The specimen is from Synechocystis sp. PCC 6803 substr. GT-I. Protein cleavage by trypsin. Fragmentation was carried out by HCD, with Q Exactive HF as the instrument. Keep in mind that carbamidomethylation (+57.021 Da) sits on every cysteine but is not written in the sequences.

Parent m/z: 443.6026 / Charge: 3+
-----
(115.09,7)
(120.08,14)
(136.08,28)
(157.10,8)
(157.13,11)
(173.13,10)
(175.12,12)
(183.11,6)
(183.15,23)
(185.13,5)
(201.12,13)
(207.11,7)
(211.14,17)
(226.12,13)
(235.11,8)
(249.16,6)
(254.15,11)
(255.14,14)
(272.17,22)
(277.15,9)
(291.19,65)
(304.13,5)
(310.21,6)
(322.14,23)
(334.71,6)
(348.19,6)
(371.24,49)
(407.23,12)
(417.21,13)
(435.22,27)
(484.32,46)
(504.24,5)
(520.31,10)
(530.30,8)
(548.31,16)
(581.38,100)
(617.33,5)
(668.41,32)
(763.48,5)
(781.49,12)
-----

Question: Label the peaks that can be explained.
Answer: 136.08 -> Imm-Y, 173.13 -> a2, 175.12 -> y1, 183.11 -> b2-H2O, 183.15 -> internal PI-CO, 201.12 -> b2, 207.11 -> internal AY-CO, 211.14 -> internal PI, 235.11 -> internal AY, 249.16 -> internal YL-CO, 254.15 -> b3-H2O, 255.14 -> y2-NH3, 272.17 -> y2, 277.15 -> internal YL, 291.19 -> y5++, 304.13 -> internal SAY-H2O, 310.21 -> internal PIV, 322.14 -> internal SAY, 334.71 -> y6++, 348.19 -> internal AYL, 371.24 -> y3, 407.23 -> a4, 417.21 -> b4-H2O, 435.22 -> b4, 484.32 -> y4, 520.31 -> y9-H2O++, 530.30 -> b5-H2O, 548.31 -> b5, 581.38 -> y5, 668.41 -> y6, 763.48 -> y7-H2O, 781.49 -> y7

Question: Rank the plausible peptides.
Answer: LSAYLLSPIVPR
ID confidence: near certain

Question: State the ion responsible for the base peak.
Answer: What appears at m/z 581.38 is y5, namely the last 5 residues (PIVPR), charge 1+.